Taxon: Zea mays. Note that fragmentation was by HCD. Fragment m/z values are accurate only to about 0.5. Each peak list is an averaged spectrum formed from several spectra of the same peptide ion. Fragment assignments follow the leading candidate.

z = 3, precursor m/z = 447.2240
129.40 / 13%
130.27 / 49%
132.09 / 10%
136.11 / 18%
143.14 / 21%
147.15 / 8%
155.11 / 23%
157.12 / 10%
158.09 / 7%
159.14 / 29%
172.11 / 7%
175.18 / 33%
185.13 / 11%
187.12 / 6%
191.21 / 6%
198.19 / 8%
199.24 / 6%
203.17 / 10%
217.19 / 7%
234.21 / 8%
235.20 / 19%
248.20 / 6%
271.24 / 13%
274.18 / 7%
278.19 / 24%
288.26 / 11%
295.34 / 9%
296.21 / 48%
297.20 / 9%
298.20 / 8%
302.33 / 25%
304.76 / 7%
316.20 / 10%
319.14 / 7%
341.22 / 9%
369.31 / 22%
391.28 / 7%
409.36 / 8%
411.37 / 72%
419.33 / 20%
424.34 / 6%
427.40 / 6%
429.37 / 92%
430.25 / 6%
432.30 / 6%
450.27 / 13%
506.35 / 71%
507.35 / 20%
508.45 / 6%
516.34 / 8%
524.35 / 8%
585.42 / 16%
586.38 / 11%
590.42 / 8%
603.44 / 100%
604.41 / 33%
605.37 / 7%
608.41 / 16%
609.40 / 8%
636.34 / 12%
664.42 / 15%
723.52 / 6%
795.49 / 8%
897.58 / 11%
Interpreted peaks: 175.18: y1+ +R, 288.26: y2+ +I, 419.33: y3+ +M, 506.35: y4+ +S, 603.44: y5+ +P, 302.33: y5++, 296.21: b3+ +SAH, 450.27: b5+ +PG, 636.34: b6+ +W, 369.31: b7++ +T, 157.12: y1-H2O+, 271.24: y2-NH3+, 585.42: y5-H2O+, 278.19: b3-H2O+, 432.30: b5-H2O+, 507.35: y4+ iso1, 604.41: y5+ iso1
Assignment: SAHPGWTPSMIR [secure, 99%]
Formula: C59H90N18O16S; Calculated mass: 1338.6503 Da; Explained intensity: 42%; Bonds covered: 8 of 11; Order not fixed by the main ion series: S1-H3, P4-G5